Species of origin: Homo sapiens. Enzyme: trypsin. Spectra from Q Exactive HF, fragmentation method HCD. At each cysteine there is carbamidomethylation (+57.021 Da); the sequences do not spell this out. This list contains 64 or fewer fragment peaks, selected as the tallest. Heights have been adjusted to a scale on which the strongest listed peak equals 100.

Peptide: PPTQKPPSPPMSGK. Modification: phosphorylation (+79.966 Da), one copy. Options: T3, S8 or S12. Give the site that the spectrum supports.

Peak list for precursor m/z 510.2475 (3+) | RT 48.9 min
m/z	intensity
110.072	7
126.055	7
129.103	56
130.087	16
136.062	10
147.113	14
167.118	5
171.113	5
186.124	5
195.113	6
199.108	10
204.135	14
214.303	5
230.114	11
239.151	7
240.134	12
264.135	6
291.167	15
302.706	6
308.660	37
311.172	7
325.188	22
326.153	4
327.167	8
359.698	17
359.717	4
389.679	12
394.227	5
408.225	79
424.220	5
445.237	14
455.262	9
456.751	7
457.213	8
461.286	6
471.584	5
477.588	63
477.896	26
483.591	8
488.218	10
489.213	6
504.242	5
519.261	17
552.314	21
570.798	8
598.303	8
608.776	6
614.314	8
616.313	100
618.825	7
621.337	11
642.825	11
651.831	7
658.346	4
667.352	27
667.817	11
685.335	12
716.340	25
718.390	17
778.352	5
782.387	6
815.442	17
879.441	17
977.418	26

Looking at y6++ at 308.660, y5 at 519.261 and y6 at 616.313, the match is with S8, not with S12. A modification at S8 accounts for b6++ at 325.188, b5 at 552.314 and y9 at 977.418, whereas one at T3 does not. The site is S8: PPTQKPPS[+79.9663]PPMSGK.

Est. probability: 0.99
Fragment matches:
ion	m/z
y1	147.113
y2	204.135
y3	291.167
y5	519.261
y6	616.313
y6++	308.660
y9	977.418
y9++	489.213
y12++	667.817
y13++	716.340
y13+++	477.896
b2	195.113
b4	424.220
b5	552.314
b6++	325.188
b8++	457.213
y1-H2O	129.103
y1-NH3	130.087
y2-H2O	186.124
y6-H2O	598.303
y7-H3PO4	685.335
y8-H3PO4	782.387
y9-H3PO4	879.441
y11-NH3++	608.776
y12-H3PO4++	618.825
y13-H3PO4++	667.352
b8-H3PO4	815.442
b8-H3PO4++	408.225
b9-H3PO4++	456.751
b11-H3PO4++	570.798
b12-H3PO4++	614.314
b13-H3PO4++	642.825
a2	167.118
p-H3PO4+++	477.588
p-H2O+++	504.242
internal-PT-CO	171.113
internal-PT	199.108
internal-TQ	230.114
internal-PPM	326.153
internal-PTQ	327.167
internal-PTQK	455.262